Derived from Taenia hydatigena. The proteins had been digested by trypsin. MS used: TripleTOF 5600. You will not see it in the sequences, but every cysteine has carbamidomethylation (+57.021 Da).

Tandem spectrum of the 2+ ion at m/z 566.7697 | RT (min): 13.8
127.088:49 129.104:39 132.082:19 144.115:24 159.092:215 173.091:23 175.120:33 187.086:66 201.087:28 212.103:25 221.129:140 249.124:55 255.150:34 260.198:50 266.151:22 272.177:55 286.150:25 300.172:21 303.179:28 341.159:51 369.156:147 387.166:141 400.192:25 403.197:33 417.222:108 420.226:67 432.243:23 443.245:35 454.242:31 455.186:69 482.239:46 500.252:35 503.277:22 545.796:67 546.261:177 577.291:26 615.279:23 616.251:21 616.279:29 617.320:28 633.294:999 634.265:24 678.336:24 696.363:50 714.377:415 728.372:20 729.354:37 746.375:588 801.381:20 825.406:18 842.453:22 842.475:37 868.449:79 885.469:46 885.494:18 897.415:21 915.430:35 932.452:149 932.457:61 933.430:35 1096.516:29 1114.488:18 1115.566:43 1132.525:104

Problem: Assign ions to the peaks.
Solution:
ion	m/z
y1 +R	175.120
y2 +Q	303.179
y3 +N	417.222
y4 +E	546.261
y5 +S	633.294
y6 +L	746.375
y7 +W	932.457
b2 +EA	201.087
b3 +W	387.166
b4 +L	500.252
y2-NH3	286.150
y3-NH3	400.192
y5-H2O	615.279
y5-NH3	616.279
y6-H2O	728.372
y6-NH3	729.354
y7-NH3	915.430
b3-H2O	369.156
b4-H2O	482.239
a2	173.091
int WL-CO	272.177
int WL	300.172
imm. W	159.092

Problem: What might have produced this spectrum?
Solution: EAWLSENQR
Conf.: almost certain
Also possible: -

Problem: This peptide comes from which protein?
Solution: Spectrin beta chain (TcWFU_001393, A0ABR4QQL5, Taenia crassiceps), residues 459 to 467; number of other genes with the same peptide: 2.

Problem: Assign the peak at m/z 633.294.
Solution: The annotation at m/z 633.294 is y5, which stands for the last 5 residues (SENQR), charge 1+.

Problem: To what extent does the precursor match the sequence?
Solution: The expected m/z is 566.7727, making the error -5.3 ppm.